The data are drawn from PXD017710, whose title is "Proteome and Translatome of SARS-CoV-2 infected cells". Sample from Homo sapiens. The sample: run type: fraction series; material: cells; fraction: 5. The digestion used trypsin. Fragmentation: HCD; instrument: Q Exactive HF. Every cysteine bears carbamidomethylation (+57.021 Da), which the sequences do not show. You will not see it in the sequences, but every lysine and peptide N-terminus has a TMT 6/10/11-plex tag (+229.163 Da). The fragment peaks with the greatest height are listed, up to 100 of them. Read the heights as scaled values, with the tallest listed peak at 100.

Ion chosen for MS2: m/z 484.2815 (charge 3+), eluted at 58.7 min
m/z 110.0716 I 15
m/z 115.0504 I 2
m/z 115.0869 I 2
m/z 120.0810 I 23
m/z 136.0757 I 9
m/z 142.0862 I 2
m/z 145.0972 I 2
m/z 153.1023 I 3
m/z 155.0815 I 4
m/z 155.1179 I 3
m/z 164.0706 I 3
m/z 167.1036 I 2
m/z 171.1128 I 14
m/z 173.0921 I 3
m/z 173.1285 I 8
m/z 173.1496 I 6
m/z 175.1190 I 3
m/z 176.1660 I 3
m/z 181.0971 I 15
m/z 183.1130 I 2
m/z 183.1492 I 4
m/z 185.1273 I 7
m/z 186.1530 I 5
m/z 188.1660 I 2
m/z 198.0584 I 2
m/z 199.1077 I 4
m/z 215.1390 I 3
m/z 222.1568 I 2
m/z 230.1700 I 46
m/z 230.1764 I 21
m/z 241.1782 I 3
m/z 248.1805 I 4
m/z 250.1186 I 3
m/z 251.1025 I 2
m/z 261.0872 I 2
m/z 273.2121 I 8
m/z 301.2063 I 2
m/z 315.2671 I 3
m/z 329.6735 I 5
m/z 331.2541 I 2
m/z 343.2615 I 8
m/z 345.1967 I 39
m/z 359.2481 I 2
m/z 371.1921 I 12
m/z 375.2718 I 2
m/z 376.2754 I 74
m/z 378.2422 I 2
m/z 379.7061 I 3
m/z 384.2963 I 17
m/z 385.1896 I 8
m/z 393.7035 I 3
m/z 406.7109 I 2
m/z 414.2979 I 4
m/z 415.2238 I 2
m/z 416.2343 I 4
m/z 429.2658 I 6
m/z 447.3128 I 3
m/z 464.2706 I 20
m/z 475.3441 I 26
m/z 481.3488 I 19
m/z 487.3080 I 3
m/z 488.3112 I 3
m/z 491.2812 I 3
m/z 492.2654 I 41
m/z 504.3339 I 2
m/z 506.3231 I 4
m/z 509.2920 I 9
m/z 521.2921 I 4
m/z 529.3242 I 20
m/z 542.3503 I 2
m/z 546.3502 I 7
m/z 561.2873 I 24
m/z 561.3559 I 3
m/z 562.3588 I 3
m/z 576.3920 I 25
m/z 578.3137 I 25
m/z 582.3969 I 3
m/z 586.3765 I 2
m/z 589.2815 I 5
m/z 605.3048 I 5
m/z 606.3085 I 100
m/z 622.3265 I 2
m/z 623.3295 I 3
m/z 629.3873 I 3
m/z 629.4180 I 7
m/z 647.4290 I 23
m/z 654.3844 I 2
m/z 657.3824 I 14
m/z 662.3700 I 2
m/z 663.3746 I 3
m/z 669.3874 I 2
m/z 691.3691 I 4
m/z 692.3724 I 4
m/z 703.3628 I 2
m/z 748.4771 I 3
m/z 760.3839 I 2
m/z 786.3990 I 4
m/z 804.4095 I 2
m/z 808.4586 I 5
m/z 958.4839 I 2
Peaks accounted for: 376.2754 [y1 +K], 475.3441 [y2 +V], 576.3920 [y3 +T], 647.4290 [y4 +A], 748.4771 [y5 +T], 345.1967 [b1 +D], 492.2654 [b2 +F], 606.3085 [b3 +N], 703.3628 [b4 +P], 804.4095 [b5 +T], 359.2481 [y1-17], 629.4180 [y4-18], 589.2815 [b3-17], 786.3990 [b5-18], 958.4839 [b7-18], 464.2706 [a2], 578.3137 [a3], 145.0972 [int(TA-28)], 155.0815 [int(TA-18)], 171.1128 [int(PT-28)], 173.0921 [int(TA)], 181.0971 [int(PT-18)], 199.1077 [int(PT)], 371.1921 [int(PTAT)], 120.0810 [imm. F], 230.1700 [whole tag]
Proposed peptide: DFNPTATVK
Probability: 99%
PTMs: only the fixed ones; Formula: C60[13C]8H109N13[15N]2O19; Precursor mass error: -0.5 ppm; Backbone bonds with an ion: 8 of 8; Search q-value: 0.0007; Organism: Homo sapiens